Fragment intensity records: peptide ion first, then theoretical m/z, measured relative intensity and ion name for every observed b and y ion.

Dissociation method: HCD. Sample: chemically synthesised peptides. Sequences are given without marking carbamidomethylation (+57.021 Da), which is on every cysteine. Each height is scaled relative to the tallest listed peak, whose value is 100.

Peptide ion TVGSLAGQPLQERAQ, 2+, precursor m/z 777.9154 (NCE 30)
147.076 9 y1
201.123 15 b2
218.114 1 y2
258.145 8 b3
345.177 6 b4
374.215 7 y3
421.230 2 y7²⁺
458.261 5 b5
503.257 9 y4
529.298 3 b6
631.316 9 y5
669.362 2 b13²⁺
714.378 4 b8
727.392 2 y14²⁺
744.400 4 y6
841.453 100 y7
969.511 12 y8
1026.533 54 y9
1097.570 40 y10
1210.654 8 y11
1297.686 2 y12
1354.707 16 y13

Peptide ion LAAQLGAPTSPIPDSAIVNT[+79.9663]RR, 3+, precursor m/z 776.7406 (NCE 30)
175.119 6 y1
185.128 16 b2
256.166 10 b3
331.220 5 y2
384.224 28 b4
497.308 12 b5
498.753 2 y8²⁺
554.330 6 b6
604.793 13 y10²⁺
625.367 9 b7
709.861 16 y12²⁺
725.345 3 y5
753.377 11 y13²⁺
852.427 100 y15²⁺
887.946 16 y16²⁺
916.457 82 y17²⁺
972.999 27 y18²⁺
996.499 10 y8
1208.578 12 y10

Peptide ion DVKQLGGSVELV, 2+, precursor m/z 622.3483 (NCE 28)
118.086 24 y1
215.103 14 b2
231.170 78 y2
343.198 6 b3
360.213 11 y3
393.211 8 b8²⁺
442.745 11 b9²⁺
459.281 2 y4
471.256 12 b4
507.267 50 b10²⁺
563.809 10 b11²⁺
584.340 29 b5
603.335 2 y6
641.362 8 b6
660.356 7 y7
698.383 6 b7
773.440 3 y8
785.415 22 b8
884.484 25 b9
901.499 4 y9
1013.526 100 b10
1029.594 14 y10
1126.610 12 b11

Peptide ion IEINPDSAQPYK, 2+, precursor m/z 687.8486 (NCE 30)
147.113 12 y1
243.134 96 b2
310.176 3 y2
356.218 15 b3
407.229 34 y3
453.222 29 y8²⁺
470.261 9 b4
510.243 5 y9²⁺
535.287 6 y4
606.325 5 y5
693.357 12 y6
808.384 6 y7
905.436 100 y8
1019.479 33 y9
1132.563 22 y10
1261.606 6 y11

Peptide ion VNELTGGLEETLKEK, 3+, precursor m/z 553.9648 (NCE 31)
147.113 27 y1
214.119 45 b2
276.155 13 y2
343.161 28 b3
404.250 18 y3
517.334 11 y4
523.790 12 y9²⁺
552.301 50 y10²⁺
602.825 100 y11²⁺
618.382 16 y5
659.367 43 y12²⁺
692.870 4 b13²⁺
723.888 32 y13²⁺
747.425 21 y6
780.909 30 y14²⁺
876.467 34 y7
1046.573 15 y9
1103.594 29 y10
1204.642 24 y11

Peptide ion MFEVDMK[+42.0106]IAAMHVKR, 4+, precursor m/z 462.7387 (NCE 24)
175.119 2 y1
270.174 2 y4²⁺
279.116 6 b2
309.185 2 y8³⁺
335.694 7 y5²⁺
365.887 7 y9³⁺
371.213 13 y6²⁺
406.732 50 y7²⁺
408.159 6 b3
409.567 12 y10³⁺
463.274 100 y8²⁺
507.227 5 b4
539.341 3 y4
548.326 19 y9²⁺
613.847 2 y10²⁺
622.254 9 b5
671.360 6 y11²⁺
720.894 6 y12²⁺
753.295 9 b6
812.456 4 y7
923.400 5 b7

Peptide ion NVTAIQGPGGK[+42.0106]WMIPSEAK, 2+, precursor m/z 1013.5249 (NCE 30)
147.113 3 y1
214.119 21 b2
218.150 8 y2
315.166 3 b3
386.203 25 b4
434.225 3 y4
499.287 8 b5
531.277 100 y5
627.346 4 b6
644.361 12 y6
671.845 4 y12²⁺
684.367 4 b7
700.356 9 y13²⁺
775.402 9 y7
961.481 13 y8
1342.682 25 y12
1382.688 4 b13
1399.704 36 y13
1527.762 7 y14
1640.846 3 y15

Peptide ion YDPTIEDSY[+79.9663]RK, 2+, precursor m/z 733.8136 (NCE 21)
590.282 2 b5
594.768 100 y9²⁺
633.276 2 y4
652.282 3 y10²⁺
719.325 2 b6
748.303 3 y5
834.352 1 b7
877.345 5 y6
990.429 2 y7
1188.530 1 y9